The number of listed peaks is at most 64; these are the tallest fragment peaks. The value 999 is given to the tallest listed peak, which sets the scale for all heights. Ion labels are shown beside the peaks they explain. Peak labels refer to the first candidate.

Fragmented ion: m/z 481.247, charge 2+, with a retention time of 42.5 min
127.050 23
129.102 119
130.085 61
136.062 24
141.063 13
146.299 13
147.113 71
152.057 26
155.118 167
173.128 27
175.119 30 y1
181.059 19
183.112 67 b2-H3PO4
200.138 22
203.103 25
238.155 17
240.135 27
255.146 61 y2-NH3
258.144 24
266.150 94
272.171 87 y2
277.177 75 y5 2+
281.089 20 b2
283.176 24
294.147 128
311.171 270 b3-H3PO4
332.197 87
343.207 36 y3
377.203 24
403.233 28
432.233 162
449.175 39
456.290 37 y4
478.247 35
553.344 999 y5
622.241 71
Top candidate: S(+79.97)LQPLAPR
Confidence in the match: very strong, 99%
Close rivals: none
Modified residues: phosphorylation on S1
Chemical formula: C39H69N12O14P
Backbone bonds with an ion: 6 of 7
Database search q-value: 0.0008
Protein match: Major vault protein (MVP, Q14764)
Neutral mass: 960.479 Da

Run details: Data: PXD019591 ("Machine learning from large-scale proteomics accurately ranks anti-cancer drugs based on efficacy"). Sample organism: Homo sapiens. The sample: material: cancer cell line. Peptides were generated by digestion with trypsin. Measurements were performed with Q Exactive Plus as the instrument.